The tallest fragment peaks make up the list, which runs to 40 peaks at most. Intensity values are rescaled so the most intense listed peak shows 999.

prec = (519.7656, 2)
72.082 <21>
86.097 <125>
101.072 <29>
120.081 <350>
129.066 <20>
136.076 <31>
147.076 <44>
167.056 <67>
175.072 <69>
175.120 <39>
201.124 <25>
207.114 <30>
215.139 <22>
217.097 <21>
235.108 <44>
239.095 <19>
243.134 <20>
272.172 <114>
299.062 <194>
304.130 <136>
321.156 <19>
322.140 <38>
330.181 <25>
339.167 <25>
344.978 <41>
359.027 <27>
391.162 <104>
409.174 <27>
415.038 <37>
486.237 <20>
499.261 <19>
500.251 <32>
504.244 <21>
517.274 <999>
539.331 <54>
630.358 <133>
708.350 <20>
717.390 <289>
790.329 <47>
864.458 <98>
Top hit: SSFSLPASSR
Assignment confidence: confident, 99%
Close rivals: none
Modified residues: none
Formula: C44H71N13O16
Calculated monoisotopic mass: 1037.5142 Da
Precursor mass error: +2.4 ppm
Explained intensity: 76%
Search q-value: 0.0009
From protein: Cilia- and flagella-associated protein 97 (CFAP97, Q9P2B7)
Location: 90-99
Order taken from the database: P6-S9
Peak assignments:
175.120 → y1
517.274 → y5
630.358 → y6
717.390 → y7
864.458 → y8
175.072 → b2
322.140 → b3
409.174 → b4
499.261 → y5-H2O
500.251 → y5-NH3
304.130 → b3-H2O
391.162 → b4-H2O
504.244 → b5-H2O
147.076 → a2
201.124 → SL internal
207.114 → SF-CO internal
217.097 → SF-H2O internal
235.108 → SF internal
86.097 → imm. L/I
120.081 → imm. F

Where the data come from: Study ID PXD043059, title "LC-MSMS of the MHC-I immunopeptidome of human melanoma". Species of origin: Homo sapiens. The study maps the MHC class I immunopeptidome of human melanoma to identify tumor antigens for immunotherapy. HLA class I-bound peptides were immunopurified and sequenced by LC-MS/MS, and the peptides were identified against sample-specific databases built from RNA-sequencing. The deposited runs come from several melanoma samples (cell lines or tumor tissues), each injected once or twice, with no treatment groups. Sample details: extract: MHC class I immunoprecipitated peptides. Take into account that no protease digestion was applied to these peptides. Data acquired on orbitrap.